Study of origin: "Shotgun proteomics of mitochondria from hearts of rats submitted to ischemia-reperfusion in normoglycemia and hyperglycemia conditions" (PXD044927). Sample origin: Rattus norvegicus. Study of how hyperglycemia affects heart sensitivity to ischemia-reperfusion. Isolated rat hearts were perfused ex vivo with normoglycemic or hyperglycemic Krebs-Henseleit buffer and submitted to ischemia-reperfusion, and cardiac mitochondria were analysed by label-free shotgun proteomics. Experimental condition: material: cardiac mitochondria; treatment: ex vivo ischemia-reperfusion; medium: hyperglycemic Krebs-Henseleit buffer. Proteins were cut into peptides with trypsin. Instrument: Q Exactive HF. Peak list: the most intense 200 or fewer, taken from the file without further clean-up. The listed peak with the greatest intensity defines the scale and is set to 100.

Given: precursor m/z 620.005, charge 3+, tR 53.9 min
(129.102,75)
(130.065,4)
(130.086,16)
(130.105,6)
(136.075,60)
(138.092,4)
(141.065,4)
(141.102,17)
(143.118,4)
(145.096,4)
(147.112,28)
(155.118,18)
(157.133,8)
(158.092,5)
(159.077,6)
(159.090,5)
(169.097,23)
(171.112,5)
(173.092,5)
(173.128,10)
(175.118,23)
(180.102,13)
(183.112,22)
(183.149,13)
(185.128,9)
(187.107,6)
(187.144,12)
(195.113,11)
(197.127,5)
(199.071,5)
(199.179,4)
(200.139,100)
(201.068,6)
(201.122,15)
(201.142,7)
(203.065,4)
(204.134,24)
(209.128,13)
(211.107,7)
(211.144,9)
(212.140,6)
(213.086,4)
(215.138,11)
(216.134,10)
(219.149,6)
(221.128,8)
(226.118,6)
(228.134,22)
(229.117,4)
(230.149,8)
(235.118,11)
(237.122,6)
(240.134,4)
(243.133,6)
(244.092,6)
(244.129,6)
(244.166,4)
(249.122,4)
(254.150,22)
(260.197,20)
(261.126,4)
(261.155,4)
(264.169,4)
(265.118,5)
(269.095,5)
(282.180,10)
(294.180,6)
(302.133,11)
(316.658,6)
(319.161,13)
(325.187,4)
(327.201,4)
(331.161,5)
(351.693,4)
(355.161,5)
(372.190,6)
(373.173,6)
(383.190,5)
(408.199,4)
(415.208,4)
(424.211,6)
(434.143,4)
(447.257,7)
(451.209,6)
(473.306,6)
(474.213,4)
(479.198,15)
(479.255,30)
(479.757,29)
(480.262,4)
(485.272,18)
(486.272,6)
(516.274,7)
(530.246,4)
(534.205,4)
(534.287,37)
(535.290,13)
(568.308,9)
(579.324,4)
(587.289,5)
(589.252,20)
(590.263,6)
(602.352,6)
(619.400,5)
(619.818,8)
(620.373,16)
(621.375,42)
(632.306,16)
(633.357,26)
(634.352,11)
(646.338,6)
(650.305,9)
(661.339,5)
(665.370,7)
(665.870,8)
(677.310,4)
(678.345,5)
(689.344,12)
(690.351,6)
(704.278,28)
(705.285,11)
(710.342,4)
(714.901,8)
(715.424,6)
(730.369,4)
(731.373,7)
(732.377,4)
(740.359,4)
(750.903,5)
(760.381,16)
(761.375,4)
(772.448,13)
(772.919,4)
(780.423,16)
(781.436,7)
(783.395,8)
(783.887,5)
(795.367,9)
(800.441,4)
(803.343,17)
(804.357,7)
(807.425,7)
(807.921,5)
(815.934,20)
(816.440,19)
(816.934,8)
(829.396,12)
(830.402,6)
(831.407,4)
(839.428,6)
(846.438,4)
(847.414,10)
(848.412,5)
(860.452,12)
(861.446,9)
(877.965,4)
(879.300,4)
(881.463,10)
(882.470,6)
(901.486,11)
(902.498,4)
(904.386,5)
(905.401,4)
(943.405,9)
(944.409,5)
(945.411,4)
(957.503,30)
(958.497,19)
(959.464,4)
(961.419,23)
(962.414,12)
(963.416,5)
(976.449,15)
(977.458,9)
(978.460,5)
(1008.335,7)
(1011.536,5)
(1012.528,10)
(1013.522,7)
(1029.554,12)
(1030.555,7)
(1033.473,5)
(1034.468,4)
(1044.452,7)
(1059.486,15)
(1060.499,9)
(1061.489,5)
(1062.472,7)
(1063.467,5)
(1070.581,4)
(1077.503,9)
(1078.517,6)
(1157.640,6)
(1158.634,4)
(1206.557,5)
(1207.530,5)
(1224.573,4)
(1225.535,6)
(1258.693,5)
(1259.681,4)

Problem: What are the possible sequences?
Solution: {"NLSDVATKQEGLENVLK": "99%"}

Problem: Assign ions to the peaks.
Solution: y1 147.112; y2 260.197; y4 473.306; y5 602.352; y6 715.424; y7 772.448; y8 901.486; y9 1029.554; y10 1157.640; y10++ 579.324; y11 1258.693; y12++ 665.370; y13++ 714.901; y15++ 815.934; b2 228.134; b9 957.503; b9++ 479.255; y1-H2O 129.102; y1-NH3 130.086; y9-H2O 1011.536; y9-NH3 1012.528; y15-NH3++ 807.425; b2-NH3 211.107; a2 200.139; internal-SDV 302.133; internal-NVL 327.201; internal-SDVA 373.173; y1-H2O isotope 130.105; a2 isotope 201.142; b9++ isotope 479.757; b9++ 2nd isotope 480.262; y12++ isotope 665.870; y15-NH3++ isotope 807.921; y15++ isotope 816.440; y9 isotope 1030.555; y10 isotope 1158.634
Likely co-fragmented peptide: KGADIM[Oxidation]YTGTVDC[Nethylmaleimide]WR, 3+, precursor 619.62. Ions: y1 175.118; b5 485.272; y3 589.252; b6 632.306; y4 704.278; b7 795.367; y5 803.343; y7 961.419